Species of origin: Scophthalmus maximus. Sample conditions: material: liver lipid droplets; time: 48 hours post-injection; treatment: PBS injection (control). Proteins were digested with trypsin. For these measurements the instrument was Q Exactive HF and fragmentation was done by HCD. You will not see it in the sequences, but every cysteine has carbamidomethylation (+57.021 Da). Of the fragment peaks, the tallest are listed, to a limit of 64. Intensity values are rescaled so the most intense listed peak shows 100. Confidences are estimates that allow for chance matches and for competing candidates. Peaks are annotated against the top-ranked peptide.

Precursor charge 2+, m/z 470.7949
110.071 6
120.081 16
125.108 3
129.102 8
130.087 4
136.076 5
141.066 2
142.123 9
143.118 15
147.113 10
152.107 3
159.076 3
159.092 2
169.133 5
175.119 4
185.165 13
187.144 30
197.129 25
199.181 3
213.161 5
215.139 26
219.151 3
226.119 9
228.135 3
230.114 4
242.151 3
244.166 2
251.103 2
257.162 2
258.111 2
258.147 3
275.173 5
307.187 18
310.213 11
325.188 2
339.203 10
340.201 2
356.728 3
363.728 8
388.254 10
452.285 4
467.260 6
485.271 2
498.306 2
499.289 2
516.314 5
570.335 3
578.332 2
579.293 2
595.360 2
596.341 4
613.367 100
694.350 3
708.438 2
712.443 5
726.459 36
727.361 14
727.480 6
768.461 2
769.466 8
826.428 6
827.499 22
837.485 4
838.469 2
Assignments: 129.102 [y1-H2O], 130.087 [y1-NH3], 147.113 [y1], 187.144 [a2], 197.129 [b2-H2O], 215.139 [b2], 226.119 [int(PQ)], 242.151 [int(QL)], 257.162 [y2-H2O], 258.147 [y2-NH3], 275.173 [y2], 307.187 [y5++], 310.213 [b3-H2O], 339.203 [int(LPQ)], 363.728 [y6++], 388.254 [y3], 452.285 [int(LPQL)], 467.260 [int(PQLQ)], 498.306 [y4-H2O], 499.289 [y4-NH3], 516.314 [y4], 596.341 [y5-NH3], 613.367 [y5], 726.459 [y6], 827.499 [y7]
Proposed sequence: LTLPQLQK
Estimated probability: 0.99
Mods: none | Elemental formula: C43H77N11O12 | Monoisotopic mass: 939.5753 Da | Mass error: -0.1 ppm | Backbone bonds with an ion: 7 of 7 | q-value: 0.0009 | Precursor neutral mass: 939.575 Da